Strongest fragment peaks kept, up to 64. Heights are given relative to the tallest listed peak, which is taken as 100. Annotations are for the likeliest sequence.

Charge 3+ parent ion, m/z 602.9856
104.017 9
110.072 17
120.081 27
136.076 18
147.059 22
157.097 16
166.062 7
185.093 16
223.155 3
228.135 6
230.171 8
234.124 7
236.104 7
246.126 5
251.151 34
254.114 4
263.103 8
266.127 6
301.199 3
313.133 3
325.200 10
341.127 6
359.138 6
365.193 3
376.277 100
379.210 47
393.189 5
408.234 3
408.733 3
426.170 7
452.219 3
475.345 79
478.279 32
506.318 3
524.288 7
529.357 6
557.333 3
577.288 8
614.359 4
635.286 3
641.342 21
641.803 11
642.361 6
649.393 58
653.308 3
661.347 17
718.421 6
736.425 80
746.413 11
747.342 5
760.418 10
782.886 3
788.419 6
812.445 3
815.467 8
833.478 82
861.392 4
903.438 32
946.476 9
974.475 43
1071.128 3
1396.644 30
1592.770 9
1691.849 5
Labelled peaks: 376.28: y1+, 833.48: y5+, 736.43: y4+, 475.35: y2+, 649.39: y3+, 379.21: b3+, 974.48: b8+, 251.15: b2+, 903.44: b7+, 478.28: b4+, 120.08: immonium F, 641.34: b5+, 136.08: immonium Y, 110.07: immonium H, 157.10: int PS-CO, 185.09: int PS, 760.42: a6+, 325.20: y3++, 946.48: a8+, 263.10: int FD, 230.17: tag ion, 815.47: y5-H2O+, 426.17: int YFD, 718.42: y4-H2O+, 228.14: int QV, 788.42: b6+, 266.13: int HQ, 341.13: int PSC[Propionamide]-H2O, 359.14: int PSC[Propionamide], 223.16: a2+, 365.19: int HQV, 408.73: y5-NH3++, 408.23: y5-H2O++, 452.22: b7++
Candidates, best first:
* LHQVYFDAPSC[Propionamide]VK[TMT6plex] (prob. 99%)
Formula: C80[13C]4H128N19[15N]O22S; Calculated monoisotopic mass: 1805.9337 Da; Precursor mass error: +0.7 ppm; Backbone bonds with an ion: 11 of 12; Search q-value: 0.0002; Protein's organism: Mus musculus; Neutral mass: 1805.935 Da; Stretches of unproven order: L1-H2

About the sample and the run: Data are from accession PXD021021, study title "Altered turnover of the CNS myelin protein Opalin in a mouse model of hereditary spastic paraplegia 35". Species: Mus musculus. Recorded for this sample: material: brain myelin; mixed conditions: wild type and FA2H knockout at 6, 13 and 17 months. The peptides result from digestion with trypsin. For these measurements the instrument was LTQ Orbitrap Velos. Fragments with a clear isotope pattern were recalculated as singly charged ions.